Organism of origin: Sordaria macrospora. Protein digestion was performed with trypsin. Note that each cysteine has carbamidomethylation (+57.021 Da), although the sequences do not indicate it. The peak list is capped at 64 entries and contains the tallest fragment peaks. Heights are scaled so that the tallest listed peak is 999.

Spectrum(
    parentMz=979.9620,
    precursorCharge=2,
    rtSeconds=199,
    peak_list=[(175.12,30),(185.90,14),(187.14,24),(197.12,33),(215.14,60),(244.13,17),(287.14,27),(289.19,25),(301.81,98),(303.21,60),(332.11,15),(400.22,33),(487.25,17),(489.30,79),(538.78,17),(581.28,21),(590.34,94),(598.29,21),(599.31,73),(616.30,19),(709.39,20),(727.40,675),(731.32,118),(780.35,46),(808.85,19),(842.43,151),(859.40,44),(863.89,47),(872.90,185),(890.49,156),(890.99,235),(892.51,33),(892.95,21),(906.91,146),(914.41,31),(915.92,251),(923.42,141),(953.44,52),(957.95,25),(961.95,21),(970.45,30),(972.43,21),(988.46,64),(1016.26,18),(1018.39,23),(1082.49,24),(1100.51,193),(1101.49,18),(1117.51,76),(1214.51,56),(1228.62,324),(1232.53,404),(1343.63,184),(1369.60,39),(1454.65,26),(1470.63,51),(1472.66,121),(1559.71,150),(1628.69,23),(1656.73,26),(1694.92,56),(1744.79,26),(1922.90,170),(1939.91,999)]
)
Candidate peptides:
- LTGQSEDKEEDHTWRK (0.99)
Mods: none; Elemental formula: C82H127N25O31; Precursor mass error: -1.8 ppm; Matched intensity: 62%; Bonds covered: 14 of 15; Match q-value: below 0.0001; Protein: Heme haloperoxidase family profile domain-containing protein (SMACR_05111, A0A8S8ZRH4); Position in protein: 32-47; Order not shown by the fragments: G3-Q4
Assigned peaks: y2+ = 303.21; y3+ = 489.30; y4+ = 590.34; y5+ = 727.40; y6+ = 842.43; y8+ = 1100.51; y9+ = 1228.62; y10+ = 1343.63; y11+ = 1472.66; y12+ = 1559.71; y12++ = 780.35; y14+ = 1744.79; y14++ = 872.90; y15++ = 923.42; b2+ = 215.14; b4+ = 400.22; b5+ = 487.25; b6+ = 616.30; b7+ = 731.32; b8+ = 859.40; b9+ = 988.46; b10+ = 1117.51; b11+ = 1232.53; b12+ = 1369.60; b13+ = 1470.63; b14+ = 1656.73; b15++ = 906.91; y5-H2O+ = 709.39; y7-H2O+ = 953.44; y8-H2O+ = 1082.49; y11-H2O+ = 1454.65; y14-H2O++ = 863.89; y15-H2O++ = 914.41; b6-H2O+ = 598.29; b9-H2O+ = 970.45; b11-H2O+ = 1214.51; a2+ = 187.14; internal DK = 244.13; internal TGQ = 287.14; internal SED = 332.11